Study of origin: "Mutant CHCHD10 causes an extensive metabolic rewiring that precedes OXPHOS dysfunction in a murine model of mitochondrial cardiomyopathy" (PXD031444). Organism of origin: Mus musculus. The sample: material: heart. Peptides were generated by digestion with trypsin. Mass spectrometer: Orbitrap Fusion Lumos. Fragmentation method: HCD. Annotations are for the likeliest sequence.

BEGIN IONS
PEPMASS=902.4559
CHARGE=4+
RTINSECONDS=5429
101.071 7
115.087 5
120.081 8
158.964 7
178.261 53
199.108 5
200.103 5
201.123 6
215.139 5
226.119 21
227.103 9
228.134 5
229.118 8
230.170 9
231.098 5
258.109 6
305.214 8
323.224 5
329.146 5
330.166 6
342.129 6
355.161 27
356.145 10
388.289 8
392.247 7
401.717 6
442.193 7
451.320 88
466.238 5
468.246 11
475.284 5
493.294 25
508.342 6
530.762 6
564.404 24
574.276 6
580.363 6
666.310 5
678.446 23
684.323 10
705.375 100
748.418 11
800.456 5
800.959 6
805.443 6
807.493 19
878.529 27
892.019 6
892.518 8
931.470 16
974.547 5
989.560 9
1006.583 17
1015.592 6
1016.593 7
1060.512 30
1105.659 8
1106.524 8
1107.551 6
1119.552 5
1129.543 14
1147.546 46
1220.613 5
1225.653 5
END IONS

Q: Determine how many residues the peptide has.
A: 27 residues.

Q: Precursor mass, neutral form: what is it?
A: Neutral mass: 3605.794 Da; formula: (m/z − 1.00728) × 4.

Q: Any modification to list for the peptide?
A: Yes, record a TMTpro tag on the N-terminus and a TMTpro tag on K27.

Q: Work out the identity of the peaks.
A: 451.320 -> y1 +K(tmtpro), 564.404 -> y2 +I, 678.446 -> y3 +N, 807.493 -> y4 +E, 878.529 -> y5 +A, 1006.583 -> y6 +Q, 1105.659 -> y7 +V, 392.247 -> b1 +(tmtpro)-S, 493.294 -> b2 +T, 705.375 -> b4 +PD, 931.470 -> b6 +PE, 1060.512 -> b7 +E, 1147.546 -> b8 +S, 989.560 -> y6-NH3, 475.284 -> b2-H2O, 1129.543 -> b8-H2O, 1119.552 -> a8, 199.108 -> int TP, 200.103 -> int AQ, 201.123 -> int DL-CO, 215.139 -> int LT, 226.119 -> int PQ, 227.103 -> int PE, 228.134 -> int VQ, 229.118 -> int DL, 231.098 -> int ET, 258.109 -> int QE, 329.146 -> int AQE, 330.166 -> int LTD, 342.129 -> int DPE, 355.161 -> int PQE, 356.145 -> int PEE, 442.193 -> int ESPQ, 468.246 -> int PQEL, 684.323 -> int PQELTD, 101.071 -> imm. Q, 305.214 -> cleaved tag

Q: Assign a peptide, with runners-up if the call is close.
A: (tmtpro)-STPDPEESPQELTDLAQETEVQAENIK(tmtpro) [90%]

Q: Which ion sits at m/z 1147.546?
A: m/z 1147.546 is due to b8, that is, the first 8 residues (STPDPEES), charge 1+.

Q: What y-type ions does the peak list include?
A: y1, y2, y3, y4, y5, y6 and y7.

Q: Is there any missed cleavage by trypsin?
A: Missed sites: 0.